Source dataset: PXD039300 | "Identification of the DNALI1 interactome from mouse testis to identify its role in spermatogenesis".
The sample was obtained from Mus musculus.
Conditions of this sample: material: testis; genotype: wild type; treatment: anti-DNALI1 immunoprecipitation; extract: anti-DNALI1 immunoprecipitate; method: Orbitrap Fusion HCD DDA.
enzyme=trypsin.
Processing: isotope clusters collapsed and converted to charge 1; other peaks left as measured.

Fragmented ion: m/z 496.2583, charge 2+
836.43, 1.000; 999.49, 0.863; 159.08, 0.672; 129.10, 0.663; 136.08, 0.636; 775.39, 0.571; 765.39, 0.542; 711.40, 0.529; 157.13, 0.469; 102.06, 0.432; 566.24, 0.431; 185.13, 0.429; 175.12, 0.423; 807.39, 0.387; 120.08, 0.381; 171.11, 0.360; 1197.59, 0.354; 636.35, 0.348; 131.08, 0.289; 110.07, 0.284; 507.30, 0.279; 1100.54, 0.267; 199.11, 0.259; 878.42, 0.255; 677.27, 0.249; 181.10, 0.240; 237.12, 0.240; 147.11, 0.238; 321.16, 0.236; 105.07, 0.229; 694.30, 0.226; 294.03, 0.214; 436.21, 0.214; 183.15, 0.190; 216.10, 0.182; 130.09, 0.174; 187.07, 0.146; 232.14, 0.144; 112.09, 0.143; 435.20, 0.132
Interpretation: IALQMNC(+71.04)K 90%
Mods: propionamide on C7; Formula: C41H74N12O12S2; Calculated monoisotopic mass: 990.4991 Da; Matched intensity: 27%; From protein: Piwi-like protein 1 (Piwil1, Q9JMB7); Position in protein: 605-612; Organism: Mus musculus; Residues the ladder does not order: none
Identified fragments:
129.10: y1-H2O
157.13: a2
566.24: y4
185.13: b2
807.39: y6
878.42: y7
677.27: y5-NH3
147.11: y1
321.16: y2
694.30: y5
130.09: y1-NH3
435.20: y3